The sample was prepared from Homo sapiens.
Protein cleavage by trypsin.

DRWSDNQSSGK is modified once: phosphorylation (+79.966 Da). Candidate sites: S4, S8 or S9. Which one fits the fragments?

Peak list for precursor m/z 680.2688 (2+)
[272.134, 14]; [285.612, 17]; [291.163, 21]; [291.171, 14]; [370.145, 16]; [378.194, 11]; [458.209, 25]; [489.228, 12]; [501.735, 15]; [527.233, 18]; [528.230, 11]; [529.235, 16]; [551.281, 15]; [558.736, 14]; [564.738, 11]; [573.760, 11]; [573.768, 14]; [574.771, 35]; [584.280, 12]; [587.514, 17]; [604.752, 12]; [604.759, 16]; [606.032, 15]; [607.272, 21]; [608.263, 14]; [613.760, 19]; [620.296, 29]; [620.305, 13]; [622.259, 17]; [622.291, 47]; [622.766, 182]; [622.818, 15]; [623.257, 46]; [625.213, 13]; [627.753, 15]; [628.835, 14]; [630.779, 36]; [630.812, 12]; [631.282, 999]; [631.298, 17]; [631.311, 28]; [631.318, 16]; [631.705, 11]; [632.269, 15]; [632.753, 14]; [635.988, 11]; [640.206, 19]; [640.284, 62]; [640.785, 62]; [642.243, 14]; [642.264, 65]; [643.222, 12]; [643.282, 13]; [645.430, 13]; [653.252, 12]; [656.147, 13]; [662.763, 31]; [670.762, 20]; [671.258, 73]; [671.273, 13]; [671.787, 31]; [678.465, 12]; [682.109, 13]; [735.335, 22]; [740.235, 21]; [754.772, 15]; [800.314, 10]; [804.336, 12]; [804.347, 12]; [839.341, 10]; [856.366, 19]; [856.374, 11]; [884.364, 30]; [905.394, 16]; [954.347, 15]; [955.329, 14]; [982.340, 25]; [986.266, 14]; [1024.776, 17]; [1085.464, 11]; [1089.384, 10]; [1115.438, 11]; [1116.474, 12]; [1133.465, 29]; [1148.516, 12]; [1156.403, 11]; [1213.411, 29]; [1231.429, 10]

Answer: S4 (DRWS(+79.97)DNQSSGK). Judged by y6 at 620.296, y7 at 735.335 and b7 at 982.340, the fit is to S4 and not to S8. Ion evidence (y6 at 620.296, y7 at 735.335 and b7 at 982.340) fits S4, not S9.

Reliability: 0.99
Fragment matches: {"631.282": "parent-H3PO4^2", "622.766": "y10^2", "671.258": "parent-H2O^2", "642.264": "b5-H3PO4", "884.364": "b7-H3PO4", "620.296": "y6", "1213.411": "b10", "982.340": "b7", "458.209": "b3", "735.335": "y7", "291.163": "y3", "740.235": "b5", "613.760": "y10-H2O^2", "527.233": "b4-H3PO4", "954.347": "a7", "272.134": "b2", "573.768": "y10-H3PO4^2", "625.213": "b4", "489.228": "y5-NH3", "804.347": "y8-H3PO4", "1115.438": "b10-H3PO4", "378.194": "y4", "1156.403": "b9"}